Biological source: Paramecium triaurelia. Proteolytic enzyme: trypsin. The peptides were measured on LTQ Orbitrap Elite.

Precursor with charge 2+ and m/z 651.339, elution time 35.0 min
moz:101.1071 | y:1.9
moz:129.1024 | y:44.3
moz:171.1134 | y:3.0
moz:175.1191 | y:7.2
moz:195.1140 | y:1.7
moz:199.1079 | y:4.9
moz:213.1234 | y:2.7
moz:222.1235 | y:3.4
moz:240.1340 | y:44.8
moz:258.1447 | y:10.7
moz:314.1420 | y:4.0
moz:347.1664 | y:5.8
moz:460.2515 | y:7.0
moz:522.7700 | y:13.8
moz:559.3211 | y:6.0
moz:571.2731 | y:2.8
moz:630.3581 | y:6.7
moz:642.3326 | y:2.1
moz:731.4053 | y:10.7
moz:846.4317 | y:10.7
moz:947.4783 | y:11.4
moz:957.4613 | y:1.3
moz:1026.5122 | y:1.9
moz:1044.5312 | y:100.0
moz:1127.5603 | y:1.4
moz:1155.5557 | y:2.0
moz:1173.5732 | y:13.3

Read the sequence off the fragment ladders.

Charge 2+ and m/z 651.339 put the neutral mass of the precursor at 1300.663 Da.

y series | from C-terminus | start H2O + H+ (19.018):
y1 175.1191: +156.1013 = R
y3 347.1664: +172.0473 = a gap that may be D + G (this step gives no order)
y4 460.2515: +113.0851 = L/I
y5 559.3211: +99.0696 = V
y6 630.3581: +71.0370 = A
y7 731.4053: +101.0472 = T
y8 846.4317: +115.0264 = D
y9 947.4783: +101.0466 = T
y10 1044.5312: +97.0529 = P
y11 1173.5732: +129.0420 = E
Going from the last y ion to the whole peptide (MH+): 128.10 = K

b ladder, read from the N-terminal end, beginning with a proton (1.007):
b2 258.1447: +257.1374 = a gap that may be E + K, or R + T (this step gives no order)
b? 571.2731: +313.1284 = a gap, left open
b? 1127.5603: +556.2872 = a gap, left open
What is left from the last b ion to MH+ less water: 156.10 = R

Combined: KEPTDTAVL(172.0473 Da)R. These steps give only the mass of each gap. L stands for leucine or isoleucine, which have the same mass.

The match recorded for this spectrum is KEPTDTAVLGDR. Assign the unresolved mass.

172.0473 Da is GD, whose residues add up to 172.048.
Peptide mass: 1300.662 Da (calculated).

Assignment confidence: secure, 99%
Ions assigned: 101.1071 = a1; 171.1134 = internal AV; 175.1191 = y1; 199.1079 = internal PT; 240.1340 = b2-H2O; 258.1447 = b2; 347.1664 = y3; 460.2515 = y4; 522.7700 = y10++; 559.3211 = y5; 571.2731 = b5; 630.3581 = y6; 642.3326 = parent-H2O++; 731.4053 = y7; 846.4317 = y8; 947.4783 = y9; 1026.5122 = y10-H2O; 1044.5312 = y10; 1127.5603 = b11; 1155.5557 = y11-H2O; 1173.5732 = y11